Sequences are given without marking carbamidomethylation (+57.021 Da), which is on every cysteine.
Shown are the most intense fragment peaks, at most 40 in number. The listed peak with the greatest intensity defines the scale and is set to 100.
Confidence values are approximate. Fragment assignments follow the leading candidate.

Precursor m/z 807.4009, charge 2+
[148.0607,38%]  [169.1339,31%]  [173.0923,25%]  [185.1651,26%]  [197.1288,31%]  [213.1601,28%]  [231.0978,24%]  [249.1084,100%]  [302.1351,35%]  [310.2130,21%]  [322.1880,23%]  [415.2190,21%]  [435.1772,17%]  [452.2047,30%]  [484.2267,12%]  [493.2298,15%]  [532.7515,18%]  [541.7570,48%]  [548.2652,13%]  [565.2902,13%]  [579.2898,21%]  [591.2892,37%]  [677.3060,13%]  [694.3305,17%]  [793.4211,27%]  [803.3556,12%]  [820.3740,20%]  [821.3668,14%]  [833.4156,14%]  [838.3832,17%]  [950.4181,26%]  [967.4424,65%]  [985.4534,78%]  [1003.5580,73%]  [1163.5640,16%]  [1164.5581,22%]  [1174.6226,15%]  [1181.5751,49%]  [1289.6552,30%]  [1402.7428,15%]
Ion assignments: 148.0607 = y1 | 249.1084 = y2 | 452.2047 = b3 | 565.2902 = b4 | 694.3305 = b5 | 838.3832 = b7 | 985.4534 = b8 | 493.2298 = b8^2 | 541.7570 = b9^2 | 1181.5751 = b10 | 591.2892 = b10^2 | 231.0978 = y2-H2O | 302.1351 = y3-H2O | 415.2190 = y4-H2O | 435.1772 = b3-NH3 | 548.2652 = b4-NH3 | 677.3060 = b5-NH3 | 820.3740 = b7-H2O | 967.4424 = b8-H2O | 484.2267 = b8-H2O^2 | 532.7515 = b9-H2O^2 | 1163.5640 = b10-H2O | 1164.5581 = b10-NH3 | 169.1339 = int. PV-CO | 173.0923 = int. AT | 185.1651 = int. VL-CO | 197.1288 = int. PV | 213.1601 = int. VL | 310.2130 = int. PVL
Potential peptides:
1. QWHLEGSFPVLATE (0.99)
Formula: C75H108N18O22; Error: -0.8 ppm; Explained intensity: 77%; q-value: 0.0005; Organism: Homo sapiens; Precursor neutral mass: 1612.787 Da; Stretches of unproven order: Q1-H3, G6-S7, L11-A12

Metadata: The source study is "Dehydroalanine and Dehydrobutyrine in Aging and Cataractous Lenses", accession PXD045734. The sample derives from Homo sapiens. Sample details: material: lens fiber cells; extract: urea-insoluble fraction. Protein cleavage by trypsin. These are HCD spectra acquired on Q Exactive.